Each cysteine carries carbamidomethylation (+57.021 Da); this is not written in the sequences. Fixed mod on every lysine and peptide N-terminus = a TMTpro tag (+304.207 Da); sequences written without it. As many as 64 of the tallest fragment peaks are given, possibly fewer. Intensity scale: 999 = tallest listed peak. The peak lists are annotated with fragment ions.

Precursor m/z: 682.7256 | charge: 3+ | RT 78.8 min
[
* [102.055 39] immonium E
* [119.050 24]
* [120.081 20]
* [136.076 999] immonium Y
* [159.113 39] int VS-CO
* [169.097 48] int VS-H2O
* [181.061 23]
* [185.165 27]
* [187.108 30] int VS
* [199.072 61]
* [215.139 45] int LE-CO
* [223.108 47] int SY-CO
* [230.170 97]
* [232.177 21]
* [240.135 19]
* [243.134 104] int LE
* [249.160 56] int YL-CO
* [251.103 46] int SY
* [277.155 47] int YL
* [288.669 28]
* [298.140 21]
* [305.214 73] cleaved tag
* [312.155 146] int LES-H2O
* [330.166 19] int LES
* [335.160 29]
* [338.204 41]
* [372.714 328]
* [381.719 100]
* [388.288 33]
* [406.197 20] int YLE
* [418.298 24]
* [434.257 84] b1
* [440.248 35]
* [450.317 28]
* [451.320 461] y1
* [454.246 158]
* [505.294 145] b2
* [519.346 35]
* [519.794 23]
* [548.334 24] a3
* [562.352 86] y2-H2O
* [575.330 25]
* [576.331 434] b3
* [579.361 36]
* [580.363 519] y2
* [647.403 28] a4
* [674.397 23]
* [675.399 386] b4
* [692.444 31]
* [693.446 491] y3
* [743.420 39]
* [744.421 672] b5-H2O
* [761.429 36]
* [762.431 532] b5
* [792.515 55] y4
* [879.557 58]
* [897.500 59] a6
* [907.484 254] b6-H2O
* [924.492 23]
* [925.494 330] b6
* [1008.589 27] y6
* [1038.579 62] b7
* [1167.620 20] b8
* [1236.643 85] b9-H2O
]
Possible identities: {"EAAVSYLESVIEK": 0.99}
Modifications: only the fixed ones
Mass error: +0.4 ppm
Share of listed intensity explained: 82%
Bond coverage: 12 of 12
Order taken from the database: none

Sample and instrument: The sample analysed here came from Arabidopsis thaliana. Sample conditions: material: seedlings; medium: MS solid medium. Protease: trypsin. MS/MS on Q Exactive HF, fragmentation by HCD.